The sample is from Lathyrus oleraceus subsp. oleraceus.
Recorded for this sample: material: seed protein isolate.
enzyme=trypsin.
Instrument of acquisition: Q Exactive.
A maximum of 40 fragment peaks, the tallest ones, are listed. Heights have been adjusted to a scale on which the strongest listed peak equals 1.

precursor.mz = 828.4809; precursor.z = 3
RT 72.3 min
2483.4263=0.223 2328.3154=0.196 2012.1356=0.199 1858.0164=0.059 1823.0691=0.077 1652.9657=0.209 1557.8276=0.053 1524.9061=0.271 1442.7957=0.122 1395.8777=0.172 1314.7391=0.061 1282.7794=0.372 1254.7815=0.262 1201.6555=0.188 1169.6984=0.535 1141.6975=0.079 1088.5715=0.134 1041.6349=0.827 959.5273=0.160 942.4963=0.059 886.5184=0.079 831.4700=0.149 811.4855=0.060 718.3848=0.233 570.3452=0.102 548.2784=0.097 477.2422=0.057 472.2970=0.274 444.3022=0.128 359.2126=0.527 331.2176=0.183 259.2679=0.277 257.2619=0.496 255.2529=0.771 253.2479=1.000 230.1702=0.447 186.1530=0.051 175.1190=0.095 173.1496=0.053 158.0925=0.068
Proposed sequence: (+229.16)-EIPK(+229.16)DQILEQLGLASASGR
P(correct): 0.99
Other contenders: -
Formula: C103[13C]8H189N27[15N]2O34
Calculated monoisotopic mass: 2482.4161 Da
Precursor error: +1.9 ppm
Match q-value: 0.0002
Species: Pisum sativum
Observed mass: 2482.421 Da
Interpreted peaks: b5 = 1041.6349 | b6 = 1169.6984 | b1 = 359.2126 | whole tag = 230.1702 | b7 = 1282.7794 | b2 = 472.2970 | b9 = 1524.9061 | a7 = 1254.7815 | y8 = 718.3848 | precursor = 2483.4263 | b10 = 1652.9657 | y17 = 2012.1356 | y12 = 1201.6555 | a1 = 331.2176 | y10 = 959.5273 | y9 = 831.4700 | y11 = 1088.5715 | a2 = 444.3022 | y14 = 1442.7957 | int(PK(+229.16)D) = 570.3452 | y6 = 548.2784 | y1 = 175.1190 | a6 = 1141.6975 | b12 = 1823.0691 | y1-NH3 = 158.0925 | y13 = 1314.7391 | int(PK(+229.16)DQI) = 811.4855 | y10-NH3 = 942.4963 | y5 = 477.2422 | y15 = 1557.8276